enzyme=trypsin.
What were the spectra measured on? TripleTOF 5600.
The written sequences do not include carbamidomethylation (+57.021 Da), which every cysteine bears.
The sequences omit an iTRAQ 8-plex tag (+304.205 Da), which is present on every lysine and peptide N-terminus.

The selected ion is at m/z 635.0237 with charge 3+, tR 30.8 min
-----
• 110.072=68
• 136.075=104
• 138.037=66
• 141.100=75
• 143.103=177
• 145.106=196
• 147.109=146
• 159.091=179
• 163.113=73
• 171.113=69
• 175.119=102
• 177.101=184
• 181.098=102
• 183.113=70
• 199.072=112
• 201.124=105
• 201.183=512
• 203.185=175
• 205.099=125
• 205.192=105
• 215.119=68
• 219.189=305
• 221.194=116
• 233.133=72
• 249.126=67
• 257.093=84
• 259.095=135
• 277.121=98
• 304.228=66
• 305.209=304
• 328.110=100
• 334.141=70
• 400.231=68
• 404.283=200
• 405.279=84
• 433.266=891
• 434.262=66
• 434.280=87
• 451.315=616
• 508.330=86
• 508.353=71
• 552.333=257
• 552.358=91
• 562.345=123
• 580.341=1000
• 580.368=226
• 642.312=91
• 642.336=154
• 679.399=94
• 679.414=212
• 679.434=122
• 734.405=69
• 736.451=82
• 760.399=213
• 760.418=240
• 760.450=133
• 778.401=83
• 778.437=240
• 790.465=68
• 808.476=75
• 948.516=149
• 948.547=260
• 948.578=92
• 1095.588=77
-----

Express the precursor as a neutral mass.
Take the m/z, subtract 1.00728, multiply what remains by 3, and you get 1902.049 Da.

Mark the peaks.
451.32 y1 | 580.37 y2 | 679.43 y3 | 808.48 y4 | 433.27 b1 | 580.34 b2 | 778.44 b4 | 948.55 b6 | 562.35 y2-H2O | 790.47 y4-H2O | 760.42 b4-H2O | 405.28 a1 | 334.14 internal GFE

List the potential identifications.
QFPTIGFEVEK
Est. probability: 99%

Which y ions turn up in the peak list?
y1, y2, y3 and y4.